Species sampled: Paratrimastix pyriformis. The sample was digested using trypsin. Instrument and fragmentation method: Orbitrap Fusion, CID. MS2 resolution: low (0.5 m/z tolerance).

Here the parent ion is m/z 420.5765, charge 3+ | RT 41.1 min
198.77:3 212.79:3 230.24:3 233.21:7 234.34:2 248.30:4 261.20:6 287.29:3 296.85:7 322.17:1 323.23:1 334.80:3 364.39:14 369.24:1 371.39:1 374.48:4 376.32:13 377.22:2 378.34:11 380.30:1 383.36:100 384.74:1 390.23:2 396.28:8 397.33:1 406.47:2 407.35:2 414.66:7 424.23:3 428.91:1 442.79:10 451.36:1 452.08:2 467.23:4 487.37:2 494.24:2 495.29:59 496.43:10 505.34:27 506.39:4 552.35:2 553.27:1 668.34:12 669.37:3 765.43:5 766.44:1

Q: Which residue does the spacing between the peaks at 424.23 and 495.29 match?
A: The gap comes to 71.06. The residue that fits is alanine (A), residue mass 71.04.

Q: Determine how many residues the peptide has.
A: Length: 7 residues.

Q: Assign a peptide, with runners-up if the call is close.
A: [TMT6plex]-GHAPYEK[TMT6plex]
Certainty: 99%
Could also be: nothing close

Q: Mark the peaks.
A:
* 376.32 = y1
* 505.34 = y2
* 668.34 = y3
* 334.80 = y3++
* 765.43 = y4
* 383.36 = y4++
* 287.29 = b1
* 424.23 = b2
* 212.79 = b2++
* 495.29 = b3
* 248.30 = b3++
* 296.85 = b4++
* 378.34 = b5++
* 442.79 = b6++
* 396.28 = a2
* 467.23 = a3
* 377.22 = y1 13C
* 496.43 = b3 13C
* 506.39 = y2 13C
* 669.37 = y3 13C
* 766.44 = y4 13C

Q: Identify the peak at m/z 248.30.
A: For m/z 248.30, the assignment is b3++: the first 3 residues (GHA), charge 2+.

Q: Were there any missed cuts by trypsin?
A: Count: 0.

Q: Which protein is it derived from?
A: 60S ribosomal protein L36 (PAPYR_3021, A0ABQ8UQQ6), residues 41 to 47.

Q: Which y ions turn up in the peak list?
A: y1, y2, y3 and y4.